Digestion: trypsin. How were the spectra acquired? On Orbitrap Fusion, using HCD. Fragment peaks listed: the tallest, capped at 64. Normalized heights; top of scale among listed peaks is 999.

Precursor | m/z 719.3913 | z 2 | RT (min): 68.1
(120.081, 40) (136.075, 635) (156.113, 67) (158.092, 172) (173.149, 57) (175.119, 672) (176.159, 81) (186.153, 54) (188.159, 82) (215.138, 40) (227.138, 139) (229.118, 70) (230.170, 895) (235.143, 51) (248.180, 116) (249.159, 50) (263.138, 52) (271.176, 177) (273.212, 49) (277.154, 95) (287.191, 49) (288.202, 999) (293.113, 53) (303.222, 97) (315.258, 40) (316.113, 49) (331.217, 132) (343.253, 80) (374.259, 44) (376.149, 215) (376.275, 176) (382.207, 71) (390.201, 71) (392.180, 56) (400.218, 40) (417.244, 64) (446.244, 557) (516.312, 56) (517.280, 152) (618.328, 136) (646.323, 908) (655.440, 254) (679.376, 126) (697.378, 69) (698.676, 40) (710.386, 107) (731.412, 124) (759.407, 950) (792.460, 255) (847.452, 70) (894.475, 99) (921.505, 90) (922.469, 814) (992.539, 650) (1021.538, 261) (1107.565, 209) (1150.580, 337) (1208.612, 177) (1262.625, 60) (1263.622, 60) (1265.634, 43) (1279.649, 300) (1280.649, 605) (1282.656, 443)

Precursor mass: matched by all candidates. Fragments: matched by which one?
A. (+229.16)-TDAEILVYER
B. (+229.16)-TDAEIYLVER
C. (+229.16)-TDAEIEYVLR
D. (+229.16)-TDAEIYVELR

D, which is (+229.16)-TDAEIYVELR.

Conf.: 0.99
Fragment matches: 136.075: imm. Y, 158.092: y(1)-NH3, 175.119: y(1), 229.118: VE internal, 230.170: whole tag, 235.143: YV-CO internal, 249.159: IY-CO internal, 263.138: YV internal, 271.176: y(2)-NH3, 277.154: IY internal, 288.202: y(2), 303.222: a(1), 316.113: DAE internal, 331.217: b(1), 392.180: YVE internal, 400.218: y(3)-NH3, 417.244: y(3), 446.244: b(2), 516.312: y(4), 517.280: b(3), 618.328: a(4), 646.323: b(4), 679.376: y(5), 710.386: p-H2O(2+), 731.412: a(5), 759.407: b(5), 792.460: y(6), 894.475: a(6), 921.505: y(7), 922.469: b(6), 992.539: y(8), 1021.538: b(7), 1107.565: y(9), 1150.580: b(8)